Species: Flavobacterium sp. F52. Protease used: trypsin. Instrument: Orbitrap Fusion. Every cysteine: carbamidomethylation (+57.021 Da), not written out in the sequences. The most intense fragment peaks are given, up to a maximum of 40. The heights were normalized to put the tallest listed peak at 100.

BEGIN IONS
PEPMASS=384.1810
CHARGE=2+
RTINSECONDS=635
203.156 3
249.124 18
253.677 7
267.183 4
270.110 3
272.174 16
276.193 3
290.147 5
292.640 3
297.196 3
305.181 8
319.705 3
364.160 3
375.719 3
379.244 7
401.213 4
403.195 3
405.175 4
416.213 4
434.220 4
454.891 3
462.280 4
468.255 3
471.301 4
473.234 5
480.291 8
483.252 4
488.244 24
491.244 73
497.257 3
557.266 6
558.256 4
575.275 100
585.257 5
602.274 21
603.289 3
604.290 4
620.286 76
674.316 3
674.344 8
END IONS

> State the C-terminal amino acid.
K = lysine.

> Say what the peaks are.
* 305.181 = y3
* 434.220 = y4
* 491.244 = y5
* 620.286 = y6
* 416.213 = y4-H2O
* 473.234 = y5-H2O
* 602.274 = y6-H2O
* 249.124 = a2

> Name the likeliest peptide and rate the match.
FEGETGK - 99%

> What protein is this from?
Enolase (eno, A0A1G5J9T9, Flavobacterium anhuiense), residues 259 to 265.

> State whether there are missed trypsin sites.
None present.

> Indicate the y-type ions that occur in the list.
y3, y4, y5 and y6.

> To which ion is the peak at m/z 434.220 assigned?
The signal at m/z 434.220 corresponds to y4, namely the last 4 residues (ETGK), charge 1+.